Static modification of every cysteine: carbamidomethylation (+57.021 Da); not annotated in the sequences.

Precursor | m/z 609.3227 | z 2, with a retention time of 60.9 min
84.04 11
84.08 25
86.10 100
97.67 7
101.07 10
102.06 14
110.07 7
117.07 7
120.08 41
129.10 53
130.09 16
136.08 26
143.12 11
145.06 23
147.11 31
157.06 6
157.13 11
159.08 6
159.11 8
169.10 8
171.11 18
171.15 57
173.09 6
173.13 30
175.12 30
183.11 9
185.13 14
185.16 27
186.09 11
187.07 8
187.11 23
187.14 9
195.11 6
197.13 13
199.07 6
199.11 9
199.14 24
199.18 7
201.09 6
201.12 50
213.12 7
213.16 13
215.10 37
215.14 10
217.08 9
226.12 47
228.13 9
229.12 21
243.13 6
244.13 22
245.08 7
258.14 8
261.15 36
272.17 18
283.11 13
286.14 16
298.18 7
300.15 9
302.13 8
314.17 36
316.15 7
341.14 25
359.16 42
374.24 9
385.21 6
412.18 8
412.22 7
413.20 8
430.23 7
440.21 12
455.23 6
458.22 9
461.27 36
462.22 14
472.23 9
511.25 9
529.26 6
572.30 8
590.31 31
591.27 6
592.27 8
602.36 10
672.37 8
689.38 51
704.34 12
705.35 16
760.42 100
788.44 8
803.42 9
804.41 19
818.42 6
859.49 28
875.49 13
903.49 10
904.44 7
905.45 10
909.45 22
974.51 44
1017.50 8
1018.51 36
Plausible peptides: {"GSVDVAVESLNK": "high, 99%"}
Backbone bonds with an ion: 10 of 11
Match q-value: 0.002
Precursor neutral mass: 1216.631 Da
Peak annotations: 86.10: Imm-L/I | 760.42: y7 | 129.10: y1-H2O | 689.38: y6 | 226.12: b3-H2O | 974.51: y9 | 359.16: b4 | 261.15: y2 | 314.17: internal VDV | 461.27: y4 | 147.11: y1 | 590.31: y5 | 859.49: y8 | 341.14: b4-H2O | 84.08: Imm-K-NH3 | 145.06: b2 | 244.13: b3 | 130.09: y1-NH3 | 286.14: internal DVA | 102.06: Imm-E | 440.21: b5-H2O | 84.04: Imm-E-H2O | 374.24: y3 | 300.15: internal AVE | 458.22: b5 | 511.25: b6-H2O | 572.30: y5-H2O | 302.13: internal SVD | 117.07: a2 | 316.15: internal VES | 430.23: a5 | 385.21: internal VDVA | 529.26: b6

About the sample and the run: Protein cleavage by trypsin. Recorded with HCD fragmentation (instrument: Q Exactive Plus).